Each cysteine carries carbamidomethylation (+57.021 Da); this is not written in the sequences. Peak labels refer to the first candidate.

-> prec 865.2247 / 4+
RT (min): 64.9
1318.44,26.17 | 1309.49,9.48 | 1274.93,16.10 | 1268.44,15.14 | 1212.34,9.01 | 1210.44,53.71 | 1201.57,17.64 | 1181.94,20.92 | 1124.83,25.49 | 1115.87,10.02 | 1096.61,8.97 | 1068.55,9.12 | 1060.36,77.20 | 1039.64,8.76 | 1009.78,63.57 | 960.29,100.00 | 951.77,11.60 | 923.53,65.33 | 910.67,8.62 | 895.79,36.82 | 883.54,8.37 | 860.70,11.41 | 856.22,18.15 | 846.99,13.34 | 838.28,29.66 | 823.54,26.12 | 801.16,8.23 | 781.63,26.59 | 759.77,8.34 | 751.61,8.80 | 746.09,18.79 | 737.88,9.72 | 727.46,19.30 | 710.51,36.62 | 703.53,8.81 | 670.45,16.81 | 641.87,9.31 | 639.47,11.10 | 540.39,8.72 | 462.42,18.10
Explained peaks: 727.46 is y6; 923.53 is y8 +PV; 462.42 is y8++; 746.09 is y13++; 781.63 is y14++ +A; 838.28 is y15++ +I; 895.79 is y16++ +D; 960.29 is y17++ +E; 1009.78 is y18++ +V; 1060.36 is y19++ +T; 1124.83 is y20++ +E; 1181.94 is y21++ +N; 1210.44 is y22++ +G; 1274.93 is y23++ +E; 1318.44 is y24++ +S; 540.39 is b6; 710.51 is b8 +GI; 823.54 is b9 +I; 910.67 is b10 +S; 1039.64 is b11 +E; 1096.61 is b12 +G; 670.45 is b14++ +NE; 1268.44 is b25++; 883.54 is b18-H2O++; 860.70 is parent-H2O++++
Proposed sequence: AIAKGVGIISEGNETVEDIAARLNIPVNQVNPR - secure, 99%
Modifications: none | Backbone bonds with an ion: 16 of 32 | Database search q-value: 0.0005 | Observed mass: 3456.870 Da | Stretches of unproven order: A1-V6, G7-I8, A21-I25, P26-V27, N28-R33

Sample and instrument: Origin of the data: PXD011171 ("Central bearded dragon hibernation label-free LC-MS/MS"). Sample from Pogona vitticeps. The peptides come from proteins digested with trypsin. Spectra from Orbitrap Fusion Lumos. Fragment tolerance: 0.5 m/z.